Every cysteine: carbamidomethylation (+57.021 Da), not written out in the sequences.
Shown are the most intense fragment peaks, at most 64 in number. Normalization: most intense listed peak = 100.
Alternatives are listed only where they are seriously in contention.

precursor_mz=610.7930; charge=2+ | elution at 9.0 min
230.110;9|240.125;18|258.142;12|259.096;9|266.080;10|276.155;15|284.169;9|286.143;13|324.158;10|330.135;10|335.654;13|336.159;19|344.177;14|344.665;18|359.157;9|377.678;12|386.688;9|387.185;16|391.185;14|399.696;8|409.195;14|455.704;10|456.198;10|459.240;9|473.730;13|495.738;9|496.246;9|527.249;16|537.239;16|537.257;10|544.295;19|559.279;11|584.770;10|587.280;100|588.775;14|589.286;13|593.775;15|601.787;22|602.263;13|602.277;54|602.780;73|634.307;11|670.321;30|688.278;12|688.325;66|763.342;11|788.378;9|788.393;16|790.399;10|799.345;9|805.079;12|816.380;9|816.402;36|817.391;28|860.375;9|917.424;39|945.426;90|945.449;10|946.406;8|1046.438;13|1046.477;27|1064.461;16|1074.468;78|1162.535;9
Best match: REATETQEEK
Posterior probability: 99%
Modifications: none | Formula: C48H81N15O22 | Theoretical neutral mass: 1219.5681 Da | Intensity explained: 59% | Cleavages seen: 7 of 9 | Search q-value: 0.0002 | Protein match: 4Fe-4S ferredoxin-type domain-containing protein (NEF87_003526, A0ABY6HV20) | Protein's organism: Candidatus Lokiarchaeum | Neutral mass: 1219.571 Da | Stretches of unproven order: E2-T4
Explained peaks: 258.14 y2-18; 276.16 y2; 344.67 b6^2; 359.16 int ETQ; 387.19 y3-18; 399.70 b7-18^2; 559.28 a5; 587.28 b5; 601.79 p-18^2; 602.28 p-17^2; 602.78 p-17^2 M+1; 634.31 y5; 670.32 b6-18; 688.33 b6; 763.34 y6; 788.39 a7; 799.35 b7-17; 816.38 b7; 917.42 y8-18; 945.43 b8; 1046.48 a9; 1064.46 y9; 1074.47 b9

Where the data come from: The sample originates from Candidatus Lokiarchaeum ossiferum. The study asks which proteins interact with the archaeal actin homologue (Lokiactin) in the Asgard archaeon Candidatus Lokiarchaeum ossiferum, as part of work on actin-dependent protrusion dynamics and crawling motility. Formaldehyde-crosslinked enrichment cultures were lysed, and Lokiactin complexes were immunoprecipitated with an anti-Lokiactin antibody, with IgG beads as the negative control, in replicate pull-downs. Experimental condition: material: formaldehyde-crosslinked cell lysate; treatment: IgG beads (control); extract: immunoprecipitation, on-bead digest. The proteins were cleaved with trypsin. Data acquired on timsTOF HT.